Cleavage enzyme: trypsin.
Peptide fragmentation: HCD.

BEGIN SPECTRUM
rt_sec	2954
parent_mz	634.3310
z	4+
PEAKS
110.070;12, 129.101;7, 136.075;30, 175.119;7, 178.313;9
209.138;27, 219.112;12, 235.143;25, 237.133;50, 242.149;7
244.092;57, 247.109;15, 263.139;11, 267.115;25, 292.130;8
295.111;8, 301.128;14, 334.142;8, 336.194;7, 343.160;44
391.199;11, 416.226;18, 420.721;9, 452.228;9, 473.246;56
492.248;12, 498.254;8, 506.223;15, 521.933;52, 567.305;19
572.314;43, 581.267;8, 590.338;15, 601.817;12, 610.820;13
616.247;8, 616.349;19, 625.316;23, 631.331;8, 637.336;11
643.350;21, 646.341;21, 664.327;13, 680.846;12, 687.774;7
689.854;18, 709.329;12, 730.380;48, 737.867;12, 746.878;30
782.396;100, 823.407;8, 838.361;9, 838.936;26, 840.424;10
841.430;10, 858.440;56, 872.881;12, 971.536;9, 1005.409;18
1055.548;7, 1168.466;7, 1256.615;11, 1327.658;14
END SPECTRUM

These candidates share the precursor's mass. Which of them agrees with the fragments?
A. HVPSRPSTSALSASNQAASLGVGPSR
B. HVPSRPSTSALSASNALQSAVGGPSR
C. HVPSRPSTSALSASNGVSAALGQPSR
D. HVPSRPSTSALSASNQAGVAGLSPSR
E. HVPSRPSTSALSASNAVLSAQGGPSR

B, i.e. HVPSRPSTSALSASNALQSAVGGPSR. The number of matched b and y ions is 10 for A, 17 for B, 8 for C, 9 for D and 13 for E.

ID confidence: confident
What each peak is: immonium H = 110.070 | y1 = 175.119 | a2 = 209.138 | b2 = 237.133 | internal LQ = 242.149 | y4 = 416.226 | y9-H2O^2 = 420.721 | y5 = 473.246 | b15^3 = 498.254 | b16^3 = 521.933 | b11^2 = 567.305 | y6 = 572.314 | b12-H2O^2 = 601.817 | b12^2 = 610.820 | b13-H2O^2 = 637.336 | y7 = 643.350 | b13^2 = 646.341 | b14-H2O^2 = 680.846 | b14^2 = 689.854 | y8 = 730.380 | b15-H2O^2 = 737.867 | b15^2 = 746.878 | b16^2 = 782.396 | b17^2 = 838.936 | y9-H2O = 840.424 | y9-H2O isotope = 841.430 | y9 = 858.440